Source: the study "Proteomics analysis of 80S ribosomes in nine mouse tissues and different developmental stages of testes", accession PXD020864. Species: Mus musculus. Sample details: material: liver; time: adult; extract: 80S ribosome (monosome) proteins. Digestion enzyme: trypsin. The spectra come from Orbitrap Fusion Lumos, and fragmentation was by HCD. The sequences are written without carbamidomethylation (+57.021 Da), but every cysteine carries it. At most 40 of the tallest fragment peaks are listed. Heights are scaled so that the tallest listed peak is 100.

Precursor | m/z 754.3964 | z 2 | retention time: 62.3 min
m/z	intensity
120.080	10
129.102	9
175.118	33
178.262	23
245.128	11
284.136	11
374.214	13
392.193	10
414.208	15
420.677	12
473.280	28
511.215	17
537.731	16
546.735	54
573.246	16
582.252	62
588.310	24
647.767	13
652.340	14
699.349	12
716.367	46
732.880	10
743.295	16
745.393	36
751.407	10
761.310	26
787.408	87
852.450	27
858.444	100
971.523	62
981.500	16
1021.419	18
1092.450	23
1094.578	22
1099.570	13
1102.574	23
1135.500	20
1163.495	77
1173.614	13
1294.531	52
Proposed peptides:
  [Acetyl]-AGSRLETVGSVFSR: 0.99
Molecular formula: C64H106N20O22 | Theoretical neutral mass: 1506.7791 Da | Organism: Mus musculus
Peak identities:
m/z 120.080: Imm-F
m/z 175.118: y1
m/z 392.193: y3-NH3
m/z 414.208: b4
m/z 652.340: y6
m/z 745.393: precursor-H2O++
m/z 751.407: y7
m/z 852.450: y8
m/z 981.500: y9
m/z 1094.578: y10
m/z 1099.570: b11